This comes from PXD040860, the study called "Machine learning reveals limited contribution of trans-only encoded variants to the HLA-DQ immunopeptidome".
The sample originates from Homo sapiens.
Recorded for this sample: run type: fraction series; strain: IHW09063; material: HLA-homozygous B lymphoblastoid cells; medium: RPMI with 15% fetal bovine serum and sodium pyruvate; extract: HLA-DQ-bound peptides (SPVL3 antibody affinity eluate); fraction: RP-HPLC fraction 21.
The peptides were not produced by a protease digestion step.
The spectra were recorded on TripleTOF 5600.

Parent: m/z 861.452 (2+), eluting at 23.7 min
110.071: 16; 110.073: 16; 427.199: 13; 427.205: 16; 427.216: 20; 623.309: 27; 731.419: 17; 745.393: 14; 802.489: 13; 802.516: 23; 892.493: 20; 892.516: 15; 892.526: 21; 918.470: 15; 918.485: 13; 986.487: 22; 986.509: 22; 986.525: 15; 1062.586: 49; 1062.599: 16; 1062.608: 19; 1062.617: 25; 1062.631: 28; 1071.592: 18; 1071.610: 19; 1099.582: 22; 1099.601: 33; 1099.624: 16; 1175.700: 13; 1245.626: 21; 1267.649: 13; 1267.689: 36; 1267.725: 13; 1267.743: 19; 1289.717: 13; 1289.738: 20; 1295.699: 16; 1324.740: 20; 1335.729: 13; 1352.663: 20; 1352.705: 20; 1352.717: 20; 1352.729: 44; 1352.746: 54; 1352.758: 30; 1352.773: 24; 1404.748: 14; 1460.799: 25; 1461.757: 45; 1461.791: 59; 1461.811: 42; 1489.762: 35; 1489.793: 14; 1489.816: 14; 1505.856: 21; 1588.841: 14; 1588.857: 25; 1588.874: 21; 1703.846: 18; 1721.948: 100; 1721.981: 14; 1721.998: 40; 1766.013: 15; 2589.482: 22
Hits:
1) TDTDNLGIRIPVGHVD (99%)
Modifications: none; Monoisotopic mass: 1720.8744 Da; Intensity explained: 30%; Bond coverage: 12 of 15; From protein: Phospholipase A1 member A (PLA1A, Q53H76); Organism: Homo sapiens; Observed mass: 1720.889 Da; Order not shown by the fragments: T1-D2, G7-I8, P11-V12
Peak identities:
427.199 y4
623.309 y6 +PV
892.493 y8 +RI
1062.608 y10 +GI
1175.700 y11 +L
1289.738 y12 +N
1404.748 y13 +D
1505.856 y14 +T
986.487 b9
1099.582 b10 +I
1295.699 b12 +PV
1352.717 b13 +G
1489.762 b14 +H
745.393 b14++
1588.841 b15 +V
1335.729 b13-NH3
1071.592 a10
1267.689 a12
1324.740 a13
1461.791 a14
110.071 imm H